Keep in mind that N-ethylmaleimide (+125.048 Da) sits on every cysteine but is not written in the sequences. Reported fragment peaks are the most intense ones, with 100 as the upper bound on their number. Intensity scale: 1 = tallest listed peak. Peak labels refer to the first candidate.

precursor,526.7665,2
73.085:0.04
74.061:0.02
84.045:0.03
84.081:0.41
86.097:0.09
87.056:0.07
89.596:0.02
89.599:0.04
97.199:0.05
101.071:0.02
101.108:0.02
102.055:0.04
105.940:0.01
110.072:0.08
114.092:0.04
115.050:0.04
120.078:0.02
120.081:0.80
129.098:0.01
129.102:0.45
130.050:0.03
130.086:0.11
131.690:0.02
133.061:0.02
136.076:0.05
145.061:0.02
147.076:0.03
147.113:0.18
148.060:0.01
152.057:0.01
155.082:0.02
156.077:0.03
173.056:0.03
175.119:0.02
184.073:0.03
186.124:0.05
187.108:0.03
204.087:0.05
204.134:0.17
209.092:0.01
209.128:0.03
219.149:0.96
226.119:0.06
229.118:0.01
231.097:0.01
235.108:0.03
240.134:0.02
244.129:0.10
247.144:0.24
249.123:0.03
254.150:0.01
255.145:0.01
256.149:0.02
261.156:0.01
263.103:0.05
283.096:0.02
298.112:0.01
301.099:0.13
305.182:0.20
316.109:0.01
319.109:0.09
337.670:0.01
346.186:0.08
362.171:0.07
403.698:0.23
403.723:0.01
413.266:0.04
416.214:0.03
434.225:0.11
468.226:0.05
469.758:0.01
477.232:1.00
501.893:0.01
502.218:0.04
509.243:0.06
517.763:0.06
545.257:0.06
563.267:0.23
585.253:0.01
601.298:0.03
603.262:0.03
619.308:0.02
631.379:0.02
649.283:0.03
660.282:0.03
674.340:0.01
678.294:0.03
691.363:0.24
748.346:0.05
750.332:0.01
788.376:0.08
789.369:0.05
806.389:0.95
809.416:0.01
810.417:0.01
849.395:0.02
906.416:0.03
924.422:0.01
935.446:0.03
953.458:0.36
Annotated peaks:
| m/z | ion |
|---|---|
| 147.113 | y1 +K |
| 204.134 | y2 +G |
| 305.182 | y3 +T |
| 434.225 | y4 +E |
| 563.267 | y5 +E |
| 691.363 | y6 +K |
| 346.186 | y6²⁺ |
| 806.389 | y7 +D |
| 403.698 | y7²⁺ |
| 953.458 | y8 +F |
| 477.232 | y8²⁺ |
| 247.144 | b2 +VF |
| 362.171 | b3 +D |
| 619.308 | b5 +KE |
| 748.346 | b6 +E |
| 849.395 | b7 +T |
| 906.416 | b8 +G |
| 129.102 | y1-H2O |
| 130.086 | y1-NH3 |
| 186.124 | y2-H2O |
| 187.108 | y2-NH3 |
| 416.214 | y4-H2O |
| 545.257 | y5-H2O |
| 674.340 | y6-NH3 |
| 337.670 | y6-NH3²⁺ |
| 788.376 | y7-H2O |
| 789.369 | y7-NH3 |
| 935.446 | y8-H2O |
| 468.226 | y8-H2O²⁺ |
| 601.298 | b5-H2O |
| 219.149 | a2 |
| 517.763 | prec-H2O²⁺ |
| 231.097 | int. ET |
| 235.108 | int. FD-CO |
| 244.129 | int. DK |
| 263.103 | int. FD |
| 502.218 | int. DKEE |
| 74.061 | imm. T |
| 84.045 | imm. E-H2O |
| 84.081 | imm. K-NH3 |
| 101.108 | imm. K |
| 102.055 | imm. E |
| 120.081 | imm. F |
Best hit: VFDKEETGK, near certain
Mods: none | Formula: C46H73N11O17 | Theoretical neutral mass: 1051.5186 Da | Precursor mass error: -0.1 ppm | Backbone bonds with an ion: 8 of 8 | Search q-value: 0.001 | Protein: Myosin, essential light chain (mlc-3, P53014)

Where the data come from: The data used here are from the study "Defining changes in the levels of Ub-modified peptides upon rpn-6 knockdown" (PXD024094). organism=Caenorhabditis elegans. Conditions of this sample: material: whole worms; genotype: wild type; time: day 5 of adulthood; extract: diGly (K-ε-GG) peptide enrichment; treatment: vector RNAi (control). The proteins were cleaved with trypsin. MS/MS on Q Exactive HF, fragmentation by HCD.